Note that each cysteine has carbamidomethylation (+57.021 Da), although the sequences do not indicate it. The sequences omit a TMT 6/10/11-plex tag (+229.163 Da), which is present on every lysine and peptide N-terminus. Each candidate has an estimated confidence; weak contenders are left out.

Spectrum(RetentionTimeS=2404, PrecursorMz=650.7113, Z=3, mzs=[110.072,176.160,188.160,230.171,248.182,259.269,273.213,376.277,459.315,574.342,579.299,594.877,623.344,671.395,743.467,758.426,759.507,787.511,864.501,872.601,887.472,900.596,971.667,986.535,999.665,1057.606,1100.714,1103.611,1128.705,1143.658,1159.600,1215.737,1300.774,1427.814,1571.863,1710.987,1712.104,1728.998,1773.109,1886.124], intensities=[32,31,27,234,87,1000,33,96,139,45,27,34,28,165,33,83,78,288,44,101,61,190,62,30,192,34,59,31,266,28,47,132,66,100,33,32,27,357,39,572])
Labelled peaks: 787.511 = b(3) | 1128.705 = b(6) | 230.171 = intact tag | 999.665 = b(5) | 900.596 = b(4) | 671.395 = y(4)-CH4SO | 459.315 = y(2)-CH4SO | 1215.737 = b(7) | 872.601 = a(4) | 1427.814 = b(9) | 376.277 = y(1) | 758.426 = y(5)-CH4SO | 971.667 = a(5) | 887.472 = y(6)-CH4SO | 1100.714 = a(6) | 574.342 = y(3)-CH4SO | 273.213 = a(1) | 986.535 = y(7)-CH4SO
Match: AKEIVESPDM[+15.9949]K (99%)
Chemical formula: C77[13C]12H151N16[15N]3O26S
Calculated monoisotopic mass: 1949.1112 Da
Share of listed intensity explained: 46%
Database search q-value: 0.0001

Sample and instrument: Sample: Bacillus subtilis PY79. The sample: strain: PY79; material: mature spores; extract: high pH reversed-phase peptide fraction; fraction: 3. Proteins were proteolysed with trypsin. Spectra were acquired on Orbitrap Fusion.